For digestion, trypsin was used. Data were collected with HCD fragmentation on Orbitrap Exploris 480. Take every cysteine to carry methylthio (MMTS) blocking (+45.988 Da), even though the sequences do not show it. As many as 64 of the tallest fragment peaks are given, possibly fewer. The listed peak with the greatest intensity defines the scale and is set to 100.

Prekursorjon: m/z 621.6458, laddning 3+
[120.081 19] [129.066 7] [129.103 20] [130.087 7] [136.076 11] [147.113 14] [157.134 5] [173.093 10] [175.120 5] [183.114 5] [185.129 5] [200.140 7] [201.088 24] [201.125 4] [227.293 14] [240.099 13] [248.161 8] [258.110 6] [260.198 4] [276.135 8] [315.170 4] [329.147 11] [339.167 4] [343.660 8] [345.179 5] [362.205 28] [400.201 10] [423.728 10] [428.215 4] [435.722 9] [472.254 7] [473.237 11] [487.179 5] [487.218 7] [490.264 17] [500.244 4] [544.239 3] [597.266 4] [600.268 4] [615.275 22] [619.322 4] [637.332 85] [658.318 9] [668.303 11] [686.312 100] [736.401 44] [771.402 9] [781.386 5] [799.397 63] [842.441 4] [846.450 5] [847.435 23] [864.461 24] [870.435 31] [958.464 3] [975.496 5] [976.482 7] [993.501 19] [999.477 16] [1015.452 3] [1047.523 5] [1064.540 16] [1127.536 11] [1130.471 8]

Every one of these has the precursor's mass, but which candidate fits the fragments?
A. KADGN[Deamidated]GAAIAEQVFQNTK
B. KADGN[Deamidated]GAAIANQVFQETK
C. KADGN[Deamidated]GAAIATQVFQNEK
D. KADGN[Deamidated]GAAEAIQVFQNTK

(A)
A count of matched b and y ions gives 23 for A, 15 for B, 14 for C and 17 for D.

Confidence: high
Marked peaks:
| m/z | ion |
|---|---|
| 120.081 | immonium F |
| 129.066 | internal GA |
| 129.103 | y1-H2O |
| 130.087 | y1-NH3 |
| 147.113 | y1 |
| 157.134 | internal AI-CO |
| 173.093 | y3-NH3++ |
| 183.114 | b2-NH3 |
| 185.129 | internal AI |
| 200.140 | b2 |
| 201.088 | internal AE |
| 240.099 | internal EQ-H2O |
| 248.161 | y2 |
| 258.110 | internal EQ |
| 276.135 | internal FQ |
| 315.170 | b3 |
| 329.147 | internal AEQ |
| 343.660 | b8++ |
| 345.179 | y3-NH3 |
| 362.205 | y3 |
| 400.201 | b9++ |
| 423.728 | y7-H2O++ |
| 428.215 | internal AEQV |
| 435.722 | b10++ |
| 472.254 | y4-H2O |
| 473.237 | y4-NH3 |
| 487.218 | b5 |
| 490.264 | y4 |
| 500.244 | b11++ |
| 544.239 | b6 |
| 597.266 | b7-H2O |
| 615.275 | b7 |
| 619.322 | y5-H2O |
| 637.332 | y5 |
| 658.318 | a8 |
| 668.303 | b8-H2O |
| 686.312 | b8 |
| 736.401 | y6 |
| 771.402 | a9 |
| 781.386 | b9-H2O |
| 799.397 | b9 |
| 842.441 | a10 |
| 846.450 | y7-H2O |
| 847.435 | y7-NH3 |
| 864.461 | y7 |
| 870.435 | b10 |
| 975.496 | y8-H2O |
| 976.482 | y8-NH3 |
| 993.501 | y8 |
| 999.477 | b11 |
| 1047.523 | y9-NH3 |
| 1064.540 | y9 |
| 1127.536 | b12 |